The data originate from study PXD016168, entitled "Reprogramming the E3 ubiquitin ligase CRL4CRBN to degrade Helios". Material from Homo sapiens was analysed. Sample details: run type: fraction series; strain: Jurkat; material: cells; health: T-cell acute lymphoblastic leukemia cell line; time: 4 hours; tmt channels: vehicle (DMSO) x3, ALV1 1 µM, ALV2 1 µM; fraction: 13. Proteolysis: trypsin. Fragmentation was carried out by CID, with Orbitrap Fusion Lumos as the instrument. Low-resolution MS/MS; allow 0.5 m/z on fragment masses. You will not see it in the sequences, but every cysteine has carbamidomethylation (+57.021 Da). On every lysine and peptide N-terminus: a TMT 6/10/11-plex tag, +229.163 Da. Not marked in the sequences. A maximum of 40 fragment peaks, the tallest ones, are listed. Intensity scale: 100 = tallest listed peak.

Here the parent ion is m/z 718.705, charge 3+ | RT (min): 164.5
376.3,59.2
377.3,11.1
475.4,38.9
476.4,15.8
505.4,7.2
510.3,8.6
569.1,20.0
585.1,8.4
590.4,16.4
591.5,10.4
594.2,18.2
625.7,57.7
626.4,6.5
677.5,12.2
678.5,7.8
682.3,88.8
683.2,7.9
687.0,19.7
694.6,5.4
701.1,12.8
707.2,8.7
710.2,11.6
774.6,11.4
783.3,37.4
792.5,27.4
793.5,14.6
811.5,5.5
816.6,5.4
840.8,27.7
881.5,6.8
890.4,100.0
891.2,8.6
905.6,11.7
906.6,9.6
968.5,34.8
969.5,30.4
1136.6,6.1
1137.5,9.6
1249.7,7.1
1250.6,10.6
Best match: CPSCSFPALLDSDVK (confidence 0.99)
Modified residues: only the fixed ones
Chemical formula: C88[13C]8H154N20[15N]2O29S2
Taxon: Homo sapiens
Residues whose order the peaks leave open: C1-F6, P7-A8
Peak identities: 376.3: y1 | 475.4: y2 | 590.4: y3 | 677.5: y4 | 792.5: y5 | 905.6: y6 | 594.2: y9 2+ | 968.5: b6 | 1136.6: b8 | 569.1: b8 2+ | 1249.7: b9 | 625.7: b9 2+ | 682.3: b10 2+ | 783.3: b12 2+ | 840.8: b13 2+ | 585.1: y9-H2O 2+ | 377.3: y1 isotope | 476.4: y2 isotope | 793.5: y5 isotope